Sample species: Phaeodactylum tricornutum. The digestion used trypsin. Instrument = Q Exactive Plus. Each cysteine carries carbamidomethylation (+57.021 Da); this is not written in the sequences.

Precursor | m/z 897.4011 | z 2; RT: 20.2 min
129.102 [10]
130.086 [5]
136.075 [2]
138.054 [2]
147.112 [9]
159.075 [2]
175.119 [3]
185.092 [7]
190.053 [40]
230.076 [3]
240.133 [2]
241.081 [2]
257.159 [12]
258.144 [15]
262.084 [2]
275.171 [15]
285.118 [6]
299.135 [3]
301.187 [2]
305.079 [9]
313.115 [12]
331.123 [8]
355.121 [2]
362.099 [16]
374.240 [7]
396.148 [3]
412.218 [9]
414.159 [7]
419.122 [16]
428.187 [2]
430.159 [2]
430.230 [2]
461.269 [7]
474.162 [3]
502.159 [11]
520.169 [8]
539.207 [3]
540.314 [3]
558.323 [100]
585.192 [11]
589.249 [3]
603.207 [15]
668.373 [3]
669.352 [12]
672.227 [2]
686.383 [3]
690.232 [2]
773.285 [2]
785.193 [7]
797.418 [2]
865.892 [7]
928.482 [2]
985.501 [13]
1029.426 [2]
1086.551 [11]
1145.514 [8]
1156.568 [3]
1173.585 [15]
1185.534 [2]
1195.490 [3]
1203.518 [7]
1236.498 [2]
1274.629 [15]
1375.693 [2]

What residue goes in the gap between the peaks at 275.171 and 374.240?
The gap amounts to 99.069; the matching residue is valine (V) at residue mass 99.068.

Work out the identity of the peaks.
147.112 -> y1, 275.171 -> y2, 374.240 -> y3, 461.269 -> y4, 558.323 -> y5, 686.383 -> y6, 928.482 -> y8, 985.501 -> y9, 1086.551 -> y10, 1173.585 -> y11, 1274.629 -> y12, 190.053 -> b1, 305.079 -> b2, 362.099 -> b3, 419.122 -> b4, 520.169 -> b5, 129.102 -> y1-H2O, 130.086 -> y1-NH3, 257.159 -> y2-H2O, 258.144 -> y2-NH3, 540.314 -> y5-H2O, 668.373 -> y6-H2O, 669.352 -> y6-NH3, 797.418 -> y7-NH3, 241.081 -> b2-CH4SO, 355.121 -> b4-CH4SO, 502.159 -> b5-H2O, 603.207 -> b6-H2O, 690.232 -> b7-H2O, 159.075 -> int(GT), 185.092 -> int(PS), 230.076 -> int(DGG), 331.123 -> int(DGGT), 412.218 -> int(QPSV), 428.187 -> int(GNQQ)

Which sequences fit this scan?
[Acetyl]-M[Oxidation]DGGTTSTGNQQPSVQK (0.99)

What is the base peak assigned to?
At m/z 558.323 the ion is y5, which denotes the last 5 residues (PSVQK), charge 1+.